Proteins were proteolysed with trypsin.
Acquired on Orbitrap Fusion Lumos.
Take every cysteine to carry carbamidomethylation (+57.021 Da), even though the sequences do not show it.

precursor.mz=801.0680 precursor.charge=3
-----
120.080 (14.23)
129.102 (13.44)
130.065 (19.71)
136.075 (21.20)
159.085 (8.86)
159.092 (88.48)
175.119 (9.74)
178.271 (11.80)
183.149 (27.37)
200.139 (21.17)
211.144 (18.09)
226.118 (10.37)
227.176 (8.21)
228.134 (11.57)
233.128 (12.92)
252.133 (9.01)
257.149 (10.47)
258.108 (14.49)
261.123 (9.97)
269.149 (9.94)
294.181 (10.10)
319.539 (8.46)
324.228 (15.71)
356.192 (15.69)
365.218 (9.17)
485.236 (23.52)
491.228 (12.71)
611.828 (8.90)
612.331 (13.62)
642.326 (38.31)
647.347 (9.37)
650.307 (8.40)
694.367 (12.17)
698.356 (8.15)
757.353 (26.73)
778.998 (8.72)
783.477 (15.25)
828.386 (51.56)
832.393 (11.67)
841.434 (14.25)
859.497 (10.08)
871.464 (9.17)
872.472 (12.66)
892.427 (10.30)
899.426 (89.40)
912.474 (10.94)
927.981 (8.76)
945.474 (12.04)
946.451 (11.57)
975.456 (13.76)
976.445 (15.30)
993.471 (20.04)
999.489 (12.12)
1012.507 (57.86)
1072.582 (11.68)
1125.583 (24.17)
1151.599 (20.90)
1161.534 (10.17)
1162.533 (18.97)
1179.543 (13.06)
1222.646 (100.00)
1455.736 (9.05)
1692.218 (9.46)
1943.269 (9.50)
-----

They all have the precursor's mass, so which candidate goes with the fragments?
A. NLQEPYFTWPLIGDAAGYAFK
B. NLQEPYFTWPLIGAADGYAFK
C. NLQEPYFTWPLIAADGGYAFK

Answer: C, NLQEPYFTWPLIAADGGYAFK. Matched b and y ions per candidate: 13 for A, 13 for B and 16 for C.

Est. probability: 99%
Annotated peaks:
1222.646	y12
899.426	y9
159.092	imm(W)
1012.507	y10
828.386	y8
642.326	y6
183.149	int PL-CO
757.353	y7
1125.583	y11
485.236	b4
136.075	imm(Y)
200.139	a2
993.471	b8
211.144	int PL
324.228	int PLI
356.192	b3
976.445	b8-NH3
258.108	int QE
120.080	imm(F)
975.456	b8-H2O
129.102	y1-H2O
1179.543	b9
233.128	int PY-CO
228.134	b2
892.427	b7
1161.534	b9-H2O
294.181	y2
261.123	int PY
365.218	y3
611.828	y12^2+
227.176	int LI